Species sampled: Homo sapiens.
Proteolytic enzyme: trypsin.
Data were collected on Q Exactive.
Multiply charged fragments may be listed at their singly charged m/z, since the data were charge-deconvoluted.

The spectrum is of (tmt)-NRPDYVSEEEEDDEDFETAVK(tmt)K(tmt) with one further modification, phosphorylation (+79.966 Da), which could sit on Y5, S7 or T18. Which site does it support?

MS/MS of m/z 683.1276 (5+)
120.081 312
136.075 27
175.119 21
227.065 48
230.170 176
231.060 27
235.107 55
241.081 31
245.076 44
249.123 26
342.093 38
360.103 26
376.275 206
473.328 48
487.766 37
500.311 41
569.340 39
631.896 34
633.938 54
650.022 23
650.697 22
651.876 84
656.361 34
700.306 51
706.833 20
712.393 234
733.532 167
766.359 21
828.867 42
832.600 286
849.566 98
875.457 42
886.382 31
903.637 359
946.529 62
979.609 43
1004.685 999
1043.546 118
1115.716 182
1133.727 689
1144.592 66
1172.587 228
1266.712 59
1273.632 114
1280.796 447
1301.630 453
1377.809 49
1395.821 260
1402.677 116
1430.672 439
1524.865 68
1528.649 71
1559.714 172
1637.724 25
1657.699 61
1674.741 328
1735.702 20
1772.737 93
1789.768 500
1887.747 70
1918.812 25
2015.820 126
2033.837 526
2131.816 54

b6++ at 487.766 and b5 at 875.457 can be matched with the modification on S7, but not with it on Y5. Fits S7, not T18: y5 at 1004.685, y6 at 1133.727 and y7 at 1280.796. So it is S7: (tmt)-NRPDYVS(ph)EEEEDDEDFETAVK(tmt)K(tmt).

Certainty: 0.98
Peak annotations:
120.08  imm. F
136.08  imm. Y
227.07  ED-H2O internal
230.17  whole tag
231.06  DD internal
245.08  ED internal
342.09  EDD-H2O internal
360.10  EDD internal
376.28  y1
487.77  b6++
500.31  b2
631.90  y7-H2O++
700.31  b9++
712.39  b4
733.53  y2
832.60  y3
875.46  b5
903.64  y4
1004.69  y5
1043.55  b7-H3PO4
1115.72  y6-H2O
1133.73  y6
1172.59  b8-H3PO4
1280.80  y7
1301.63  b9-H3PO4
1377.81  y8-H2O
1395.82  y8
1430.67  b10-H3PO4
1524.87  y9
1528.65  b10
1559.71  b11-H3PO4
1657.70  b11
1674.74  b12-H3PO4
1789.77  b13-H3PO4
1887.75  b13
1918.81  b14-H3PO4
2033.84  b15-H3PO4
2131.82  b15